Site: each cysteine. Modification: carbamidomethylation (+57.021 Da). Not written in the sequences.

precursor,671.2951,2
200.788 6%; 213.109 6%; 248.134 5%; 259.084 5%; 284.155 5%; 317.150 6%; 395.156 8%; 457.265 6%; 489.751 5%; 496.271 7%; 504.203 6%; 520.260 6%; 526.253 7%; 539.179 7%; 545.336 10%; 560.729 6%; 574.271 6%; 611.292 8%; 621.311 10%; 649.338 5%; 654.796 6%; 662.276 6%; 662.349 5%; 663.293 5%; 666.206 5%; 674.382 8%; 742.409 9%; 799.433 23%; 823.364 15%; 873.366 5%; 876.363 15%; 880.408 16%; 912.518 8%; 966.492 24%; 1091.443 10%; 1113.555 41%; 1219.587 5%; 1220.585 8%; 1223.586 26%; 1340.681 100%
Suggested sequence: HLSMYDEMTSK
Conf.: 0.90
Lower-ranked matches: none in contention
Precursor mass error: +1.2 ppm
Cleavages seen: 4 of 10
Neutral mass: 1340.576 Da
Residues whose order the peaks leave open: H1-L2, S3-M4, Y5-E7, T9-K11
Interpreted peaks:
200.788 6% [?]; 213.109 6% [?]; 248.134 5% [?]; 259.084 5% [?]; 284.155 5% [?]; 317.150 6% [?]; 395.156 8% [?]; 457.265 6% [?]; 489.751 5% [?]; 496.271 7% [?]; 504.203 6% [b8²⁺]; 520.260 6% [?]; 526.253 7% [?]; 539.179 7% [?]; 545.336 10% [?]; 560.729 6% [?]; 574.271 6% [?]; 611.292 8% [?]; 621.311 10% [?]; 649.338 5% [?]; 654.796 6% [?]; 662.276 6% [precursor-H2O²⁺]; 662.349 5% [?]; 663.293 5% [?]; 666.206 5% [?]; 674.382 8% [?]; 742.409 9% [?]; 799.433 23% [?]; 823.364 15% [?]; 873.366 5% [y7]; 876.363 15% [b7]; 880.408 16% [?]; 912.518 8% [?]; 966.492 24% [?]; 1091.443 10% [y9]; 1113.555 41% [?]; 1219.587 5% [?]; 1220.585 8% [?]; 1223.586 26% [?]; 1340.681 100% [?]

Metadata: In terms of species, the sample is from Nicotiana benthamiana. The sample: material: leaf; treatment: TurboID-EYFP-p14 (bait); extract: streptavidin enrichment of biotinylated proteins; dose: 200 µM biotin; time: 40 h post-infiltration plus 6 h biotin; method: timsTOF Pro 2, DDA. Digested with trypsin.